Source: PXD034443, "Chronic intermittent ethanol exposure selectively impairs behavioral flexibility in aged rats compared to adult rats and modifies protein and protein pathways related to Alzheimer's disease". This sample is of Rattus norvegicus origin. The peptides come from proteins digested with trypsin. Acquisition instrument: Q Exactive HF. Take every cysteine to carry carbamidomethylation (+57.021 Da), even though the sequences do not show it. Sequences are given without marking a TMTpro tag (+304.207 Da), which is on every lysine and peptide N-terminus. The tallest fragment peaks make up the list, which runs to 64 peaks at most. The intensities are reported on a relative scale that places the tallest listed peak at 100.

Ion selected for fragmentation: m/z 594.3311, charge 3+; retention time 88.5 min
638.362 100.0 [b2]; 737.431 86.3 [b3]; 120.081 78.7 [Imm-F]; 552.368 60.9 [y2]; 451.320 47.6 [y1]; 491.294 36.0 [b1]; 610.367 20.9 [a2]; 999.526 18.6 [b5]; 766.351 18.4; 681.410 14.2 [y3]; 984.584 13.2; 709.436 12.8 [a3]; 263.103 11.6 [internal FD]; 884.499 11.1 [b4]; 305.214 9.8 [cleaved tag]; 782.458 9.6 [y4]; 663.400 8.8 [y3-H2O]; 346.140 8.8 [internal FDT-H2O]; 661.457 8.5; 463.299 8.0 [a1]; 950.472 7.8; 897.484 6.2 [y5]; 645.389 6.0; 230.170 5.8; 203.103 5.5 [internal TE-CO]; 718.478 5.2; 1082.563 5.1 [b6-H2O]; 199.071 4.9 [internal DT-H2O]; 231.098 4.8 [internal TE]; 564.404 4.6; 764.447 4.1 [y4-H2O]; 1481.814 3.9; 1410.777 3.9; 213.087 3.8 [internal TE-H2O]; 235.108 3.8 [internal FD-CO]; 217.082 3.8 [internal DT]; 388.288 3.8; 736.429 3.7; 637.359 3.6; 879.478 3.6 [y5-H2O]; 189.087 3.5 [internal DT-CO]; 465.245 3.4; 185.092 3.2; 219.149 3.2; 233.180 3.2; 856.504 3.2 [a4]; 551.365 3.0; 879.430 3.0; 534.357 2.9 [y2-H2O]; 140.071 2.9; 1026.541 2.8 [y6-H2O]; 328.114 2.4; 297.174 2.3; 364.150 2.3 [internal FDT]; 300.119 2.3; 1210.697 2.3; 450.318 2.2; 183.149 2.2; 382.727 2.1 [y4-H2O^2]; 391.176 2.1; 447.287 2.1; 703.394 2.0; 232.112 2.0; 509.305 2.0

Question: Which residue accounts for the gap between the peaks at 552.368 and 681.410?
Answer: The difference is 129.042, which corresponds to glutamate (E), residue mass 129.043.

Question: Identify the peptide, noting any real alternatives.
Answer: WFVFDTETK
Est. probability: 99%
Probably mixed in: CWDIALGPLK/3 at m/z 594.35, with y2 564.404, y3 661.457, y4 718.478, b3 766.351, b4 879.430, b5 950.472